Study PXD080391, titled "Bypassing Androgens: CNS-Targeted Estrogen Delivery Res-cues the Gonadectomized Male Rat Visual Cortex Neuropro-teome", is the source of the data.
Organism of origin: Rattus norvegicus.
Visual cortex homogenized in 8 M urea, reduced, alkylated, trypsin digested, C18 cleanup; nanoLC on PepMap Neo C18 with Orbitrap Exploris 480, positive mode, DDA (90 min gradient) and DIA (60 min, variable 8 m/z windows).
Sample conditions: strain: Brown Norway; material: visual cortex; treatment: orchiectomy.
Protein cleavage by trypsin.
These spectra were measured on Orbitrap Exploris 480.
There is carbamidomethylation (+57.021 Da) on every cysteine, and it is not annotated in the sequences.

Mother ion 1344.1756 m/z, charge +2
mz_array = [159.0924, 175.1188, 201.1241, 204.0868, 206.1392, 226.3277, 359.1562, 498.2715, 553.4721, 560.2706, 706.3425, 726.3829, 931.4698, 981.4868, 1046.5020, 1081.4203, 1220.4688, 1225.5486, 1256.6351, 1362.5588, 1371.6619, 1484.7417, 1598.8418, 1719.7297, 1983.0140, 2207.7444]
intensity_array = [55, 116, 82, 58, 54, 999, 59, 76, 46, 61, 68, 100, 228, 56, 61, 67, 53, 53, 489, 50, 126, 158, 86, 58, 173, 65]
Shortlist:
- TVFTEQPTWIIDPIDGTTNFVHR [90%]
Modifications: none
Mass error: -0.9 ppm
Bond coverage: 8 of 22
Protein: Inositol monophosphatase 1 (Impa1, P97697)
Location: 79-101
Organism: Rattus norvegicus
Residues whose order the peaks leave open: T1-V2, F3-Q6, P7-I10, P13-I14, G16-H22
Labelled peaks: 159.0924 -> immonium W, 175.1188 -> y1, 201.1241 -> b2, 359.1562 -> internal TEQ, 498.2715 -> internal PTWI, 560.2706 -> b5-H2O, 706.3425 -> b6, 726.3829 -> internal PTWIID, 931.4698 -> y8, 1046.5020 -> y9, 1256.6351 -> y11, 1371.6619 -> y12, 1484.7417 -> y13